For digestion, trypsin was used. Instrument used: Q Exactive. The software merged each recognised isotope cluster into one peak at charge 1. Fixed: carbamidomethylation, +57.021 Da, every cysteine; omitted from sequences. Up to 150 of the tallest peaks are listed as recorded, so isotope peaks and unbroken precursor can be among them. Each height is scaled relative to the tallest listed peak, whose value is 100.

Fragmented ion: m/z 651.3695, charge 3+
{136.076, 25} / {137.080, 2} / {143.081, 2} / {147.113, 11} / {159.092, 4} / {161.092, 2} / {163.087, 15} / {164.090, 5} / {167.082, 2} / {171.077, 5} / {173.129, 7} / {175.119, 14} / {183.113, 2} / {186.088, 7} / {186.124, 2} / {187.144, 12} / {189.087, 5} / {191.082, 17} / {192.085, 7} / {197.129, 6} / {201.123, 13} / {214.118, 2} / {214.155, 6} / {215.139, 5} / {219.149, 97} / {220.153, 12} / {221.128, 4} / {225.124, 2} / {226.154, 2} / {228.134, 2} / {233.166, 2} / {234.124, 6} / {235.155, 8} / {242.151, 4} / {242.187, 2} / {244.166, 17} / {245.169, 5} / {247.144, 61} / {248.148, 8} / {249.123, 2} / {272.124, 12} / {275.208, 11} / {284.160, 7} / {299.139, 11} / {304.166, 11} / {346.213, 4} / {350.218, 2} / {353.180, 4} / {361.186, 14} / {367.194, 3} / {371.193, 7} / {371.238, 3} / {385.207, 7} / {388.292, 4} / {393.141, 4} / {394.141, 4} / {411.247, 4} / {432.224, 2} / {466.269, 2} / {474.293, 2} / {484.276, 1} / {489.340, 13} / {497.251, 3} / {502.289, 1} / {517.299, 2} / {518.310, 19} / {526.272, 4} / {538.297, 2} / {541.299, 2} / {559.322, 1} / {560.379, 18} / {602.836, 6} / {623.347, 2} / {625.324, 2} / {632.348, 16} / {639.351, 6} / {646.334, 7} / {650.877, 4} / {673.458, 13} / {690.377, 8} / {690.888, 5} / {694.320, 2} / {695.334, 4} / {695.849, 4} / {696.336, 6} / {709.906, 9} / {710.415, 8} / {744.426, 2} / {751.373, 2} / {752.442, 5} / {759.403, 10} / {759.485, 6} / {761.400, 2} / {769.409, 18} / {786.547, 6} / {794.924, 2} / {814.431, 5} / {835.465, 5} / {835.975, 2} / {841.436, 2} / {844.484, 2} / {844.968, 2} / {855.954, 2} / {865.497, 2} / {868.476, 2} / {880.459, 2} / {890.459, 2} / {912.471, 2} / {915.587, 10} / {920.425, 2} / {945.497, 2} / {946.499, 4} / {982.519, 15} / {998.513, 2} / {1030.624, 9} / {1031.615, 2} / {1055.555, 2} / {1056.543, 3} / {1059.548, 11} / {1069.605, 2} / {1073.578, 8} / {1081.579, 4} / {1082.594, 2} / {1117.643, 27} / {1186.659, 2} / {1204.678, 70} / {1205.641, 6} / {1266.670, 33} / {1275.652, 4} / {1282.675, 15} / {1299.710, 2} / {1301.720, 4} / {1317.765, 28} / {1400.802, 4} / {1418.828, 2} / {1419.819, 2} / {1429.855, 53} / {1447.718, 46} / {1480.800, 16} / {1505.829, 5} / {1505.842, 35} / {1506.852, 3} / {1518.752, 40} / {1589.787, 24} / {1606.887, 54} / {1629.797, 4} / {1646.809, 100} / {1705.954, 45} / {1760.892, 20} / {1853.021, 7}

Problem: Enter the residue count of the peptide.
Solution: 18 residues long.

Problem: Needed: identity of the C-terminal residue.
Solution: The residue is lysine (K).

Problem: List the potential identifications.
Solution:
1. VFVTSTLSSDELLATIKK: near certain

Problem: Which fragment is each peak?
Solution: y1 at 147.11; y2 at 275.21; y3 at 388.29; y4 at 489.34; y5 at 560.38; y6 at 673.46; y7 at 786.55; y8 at 915.59; y9 at 1030.62; y10 at 1117.64; y10²⁺ at 559.32; y11 at 1204.68; y11²⁺ at 602.84; y12 at 1317.77; y13 at 1418.83; y13²⁺ at 709.91; y14 at 1505.84; y15 at 1606.89; y16 at 1705.95; y17 at 1853.02; b2 at 247.14; b3 at 346.21; b8 at 835.47; y11-H2O at 1186.66; y13-H2O at 1400.80; y14-H2O²⁺ at 744.43; y16-H2O²⁺ at 844.48; y16-NH3²⁺ at 844.97; a2 at 219.15; a2 M+1 at 220.15; b2 M+1 at 248.15; y13 M+1 at 1419.82; y14 M+1 at 1506.85

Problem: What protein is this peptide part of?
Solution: Copper transport protein ATOX1 (NEMVEDRAFT_v1g107040, A7S6X8), residues 36 to 53.

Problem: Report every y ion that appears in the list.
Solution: y1, y2, y3, y4, y5, y6, y7, y8, y9, y10, y11, y12, y13, y14, y15, y16 and y17.

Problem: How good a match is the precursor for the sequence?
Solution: Using the theoretical m/z of 651.3699, one obtains an error of -0.6 ppm.

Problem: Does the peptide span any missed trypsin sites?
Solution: 1, after K17.